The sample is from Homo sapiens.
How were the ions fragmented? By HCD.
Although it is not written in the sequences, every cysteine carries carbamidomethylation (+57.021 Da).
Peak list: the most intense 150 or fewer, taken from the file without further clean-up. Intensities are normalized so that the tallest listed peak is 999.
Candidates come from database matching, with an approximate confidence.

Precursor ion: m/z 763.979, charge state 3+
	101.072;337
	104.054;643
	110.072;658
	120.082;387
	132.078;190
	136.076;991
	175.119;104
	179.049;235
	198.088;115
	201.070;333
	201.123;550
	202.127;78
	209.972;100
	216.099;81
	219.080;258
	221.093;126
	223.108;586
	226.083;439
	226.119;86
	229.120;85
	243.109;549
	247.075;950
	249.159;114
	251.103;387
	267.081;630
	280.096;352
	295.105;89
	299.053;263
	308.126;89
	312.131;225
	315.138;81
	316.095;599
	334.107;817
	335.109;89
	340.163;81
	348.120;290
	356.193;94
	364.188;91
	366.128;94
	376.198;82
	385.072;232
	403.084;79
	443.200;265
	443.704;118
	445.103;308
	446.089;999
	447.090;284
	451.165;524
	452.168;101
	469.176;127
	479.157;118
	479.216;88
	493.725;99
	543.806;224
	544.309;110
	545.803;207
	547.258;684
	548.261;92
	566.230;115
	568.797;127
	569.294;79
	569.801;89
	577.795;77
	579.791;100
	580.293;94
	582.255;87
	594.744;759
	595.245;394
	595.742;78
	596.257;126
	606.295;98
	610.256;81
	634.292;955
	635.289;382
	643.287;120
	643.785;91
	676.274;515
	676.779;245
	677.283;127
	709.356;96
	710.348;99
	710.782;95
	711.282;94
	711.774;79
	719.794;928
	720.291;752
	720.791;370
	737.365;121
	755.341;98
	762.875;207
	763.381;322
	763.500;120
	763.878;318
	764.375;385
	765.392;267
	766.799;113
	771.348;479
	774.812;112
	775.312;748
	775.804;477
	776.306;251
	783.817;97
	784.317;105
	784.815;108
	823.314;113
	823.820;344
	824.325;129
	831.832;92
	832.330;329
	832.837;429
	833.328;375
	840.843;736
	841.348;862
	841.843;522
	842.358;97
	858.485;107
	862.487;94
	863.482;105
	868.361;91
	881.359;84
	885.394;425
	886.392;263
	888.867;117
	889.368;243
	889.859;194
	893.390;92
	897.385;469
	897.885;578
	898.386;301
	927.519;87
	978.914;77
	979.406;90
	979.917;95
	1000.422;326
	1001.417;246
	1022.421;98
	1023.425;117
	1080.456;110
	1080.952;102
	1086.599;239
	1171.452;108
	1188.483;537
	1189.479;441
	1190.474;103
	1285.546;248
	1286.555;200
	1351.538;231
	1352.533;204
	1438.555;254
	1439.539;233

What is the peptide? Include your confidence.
{"MDSYLNQSYGMDNHSGGGGGSR": "99%"}

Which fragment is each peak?
101.072 -> Q immonium; 104.054 -> M immonium; 110.072 -> H immonium; 136.076 -> Y immonium; 175.119 -> y1; 198.088 -> int QS-H2O; 216.099 -> int QS; 219.080 -> a2; 221.093 -> int YG; 223.108 -> int SY-CO; 243.109 -> int NQ; 247.075 -> b2; 251.103 -> int SY; 308.126 -> int SYG; 316.095 -> b3-H2O; 334.107 -> b3; 335.109 -> b3 iso1; 348.120 -> int DSY-H2O; 356.193 -> int LNQ; 364.188 -> int SYL; 366.128 -> int DSY; 376.198 -> y4; 443.200 -> y10²⁺; 443.704 -> y10²⁺ iso1; 479.157 -> b4-H2O; 479.216 -> int DSYL; 547.258 -> y7; 548.261 -> y7 iso1; 566.230 -> y12²⁺; 582.255 -> a5; 594.744 -> y13²⁺; 595.245 -> y13²⁺ iso1; 595.742 -> y13²⁺ iso2; 610.256 -> b5; 634.292 -> y8; 676.274 -> y14²⁺; 676.779 -> y14²⁺ iso1; 677.283 -> y14²⁺ iso2; 710.782 -> y15-H2O²⁺; 711.282 -> y15-H2O²⁺ iso1; 719.794 -> y15²⁺; 720.291 -> y15²⁺ iso1; 720.791 -> y15²⁺ iso2; 771.348 -> y9; 774.812 -> y16-H2O²⁺; 775.312 -> y16-NH3²⁺; 783.817 -> y16²⁺; 784.317 -> y16²⁺ iso1; 784.815 -> y16²⁺ iso2; 831.832 -> y17-H2O²⁺; 832.330 -> y17-NH3²⁺; 832.837 -> y17-NH3²⁺ iso1; 840.843 -> y17²⁺; 841.348 -> y17²⁺ iso1; 841.843 -> y17²⁺ iso2; 868.361 -> y10-NH3; 885.394 -> y10; 886.392 -> y10 iso1; 888.867 -> y18-NH3²⁺; 889.368 -> y18-NH3²⁺ iso1; 897.385 -> y18²⁺; 897.885 -> y18²⁺ iso1; 898.386 -> y18²⁺ iso2; 978.914 -> y19²⁺; 979.406 -> y19²⁺ iso1; 1000.422 -> y11; 1001.417 -> y11 iso1; 1022.421 -> y20²⁺; 1171.452 -> y13-NH3; 1188.483 -> y13; 1189.479 -> y13 iso1; 1190.474 -> y13 iso2; 1351.538 -> y14; 1352.533 -> y14 iso1

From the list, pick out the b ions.
b2, b3 and b5.